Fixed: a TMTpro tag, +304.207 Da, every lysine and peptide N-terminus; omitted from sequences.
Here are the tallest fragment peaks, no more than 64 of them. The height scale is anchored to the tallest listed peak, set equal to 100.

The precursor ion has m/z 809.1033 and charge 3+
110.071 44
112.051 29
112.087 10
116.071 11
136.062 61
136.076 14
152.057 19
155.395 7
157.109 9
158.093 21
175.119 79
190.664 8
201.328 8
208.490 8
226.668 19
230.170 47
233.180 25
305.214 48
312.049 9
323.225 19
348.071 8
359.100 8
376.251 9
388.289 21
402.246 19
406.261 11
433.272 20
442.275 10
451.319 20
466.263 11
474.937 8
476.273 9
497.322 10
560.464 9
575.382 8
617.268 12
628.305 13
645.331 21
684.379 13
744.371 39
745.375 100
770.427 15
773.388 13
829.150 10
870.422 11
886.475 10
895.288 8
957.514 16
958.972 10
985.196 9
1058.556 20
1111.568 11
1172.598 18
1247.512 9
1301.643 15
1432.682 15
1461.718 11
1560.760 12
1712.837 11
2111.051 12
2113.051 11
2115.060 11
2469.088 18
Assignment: QKQMENTALQNEVQR [99%]
Monoisotopic mass: 2424.3040 Da
Share of listed intensity explained: 33%
Cleavages seen: 11 of 14
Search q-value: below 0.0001
From protein: Thyroid receptor-interacting protein 11 (TRIP11, Q15643)
Protein's organism: Homo sapiens
Identified fragments: 112.087 (immonium R-NH3), 157.109 (y1-H2O), 158.093 (y1-NH3), 175.119 (y1), 305.214 (tag ion), 402.246 (y3), 433.272 (b1), 497.322 (b3^2), 628.305 (y5-NH3), 645.331 (y5), 684.379 (b6^2), 770.427 (b8^2), 773.388 (y6), 886.475 (y7), 957.514 (y8), 1058.556 (y9), 1172.598 (y10), 1301.643 (y11), 1432.682 (y12)

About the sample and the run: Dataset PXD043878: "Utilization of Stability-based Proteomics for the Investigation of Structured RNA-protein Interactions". Taxonomy: Homo sapiens. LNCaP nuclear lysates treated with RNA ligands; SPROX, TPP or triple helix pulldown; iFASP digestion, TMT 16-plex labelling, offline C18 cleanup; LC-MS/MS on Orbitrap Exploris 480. The sample: strain: LNCaP; material: nuclear lysate. Digestion of the proteins employed trypsin. Fragment spectra were generated by HCD and measured on Orbitrap Exploris 480.